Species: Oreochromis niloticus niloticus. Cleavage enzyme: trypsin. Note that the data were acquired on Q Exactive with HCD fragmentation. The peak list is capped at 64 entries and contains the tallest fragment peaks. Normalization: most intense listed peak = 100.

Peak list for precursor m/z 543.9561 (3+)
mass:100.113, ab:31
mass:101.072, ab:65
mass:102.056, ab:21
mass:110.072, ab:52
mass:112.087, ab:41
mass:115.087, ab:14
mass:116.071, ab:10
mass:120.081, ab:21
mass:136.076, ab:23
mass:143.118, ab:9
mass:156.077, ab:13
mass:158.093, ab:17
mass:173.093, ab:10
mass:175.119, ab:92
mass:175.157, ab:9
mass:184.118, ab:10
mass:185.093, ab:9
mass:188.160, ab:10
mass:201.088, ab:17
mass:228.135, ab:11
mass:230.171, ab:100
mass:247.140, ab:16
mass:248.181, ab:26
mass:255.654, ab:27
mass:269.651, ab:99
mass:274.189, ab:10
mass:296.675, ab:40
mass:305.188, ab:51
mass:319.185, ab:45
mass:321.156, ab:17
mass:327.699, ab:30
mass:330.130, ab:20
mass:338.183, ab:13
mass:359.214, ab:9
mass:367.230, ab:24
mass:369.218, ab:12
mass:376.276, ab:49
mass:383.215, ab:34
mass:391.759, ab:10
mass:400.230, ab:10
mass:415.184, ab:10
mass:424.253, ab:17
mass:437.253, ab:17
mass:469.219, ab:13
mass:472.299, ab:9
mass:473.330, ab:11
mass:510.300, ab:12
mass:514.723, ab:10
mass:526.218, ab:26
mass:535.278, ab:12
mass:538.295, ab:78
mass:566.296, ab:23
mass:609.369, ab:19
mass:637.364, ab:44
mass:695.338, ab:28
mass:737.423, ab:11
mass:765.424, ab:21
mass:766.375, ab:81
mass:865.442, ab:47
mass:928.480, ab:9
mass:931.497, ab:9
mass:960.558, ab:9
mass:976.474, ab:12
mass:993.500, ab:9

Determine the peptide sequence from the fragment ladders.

The 3+ precursor at m/z 543.9561 corresponds to a neutral mass of 1628.846 Da.

y-ion series, C-terminus onward, starting at 19.018 (water plus a proton):
y1 175.119: +156.101 = R
y2 338.183: +163.064 = Y
y3 437.253: +99.070 = V
y4 566.296: +129.043 = E
y5 695.338: +129.042 = E
y6 766.375: +71.037 = A
y7 865.442: +99.067 = V
y8 993.500: +128.058 = Q
Whole peptide (MH+) minus the last y ion: 636.35 = a gap of unknown composition

We read the b series from the N-terminus, starting from a proton (1.007):
b1 367.230: +366.223 = H with the terminal +229.16
b2 424.253: +57.023 = G
b3 538.295: +114.042 = N
b4 637.364: +99.069 = V
b5 765.424: +128.060 = Q

The peptide in the match is [TMT6plex]-HGNVQVAEEVYR, at 1628.847 Da by calculation.

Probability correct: 0.99
Assignments:
101.072 → imm Q
102.056 → imm E
110.072 → imm H
112.087 → imm R-NH3
136.076 → imm Y
158.093 → y1-NH3
173.093 → internal AE-CO
175.119 → y1
184.118 → b1²⁺
201.088 → internal AE
228.135 → internal VQ
230.171 → tag ion
269.651 → b3²⁺
319.185 → b4²⁺
321.156 → y2-NH3
330.130 → internal AEE
338.183 → y2
367.230 → b1
383.215 → b5²⁺
424.253 → b2
437.253 → y3
510.300 → a3
538.295 → b3
566.296 → y4
609.369 → a4
637.364 → b4
695.338 → y5
737.423 → a5
765.424 → b5
766.375 → y6
865.442 → y7
976.474 → y8-NH3
993.500 → y8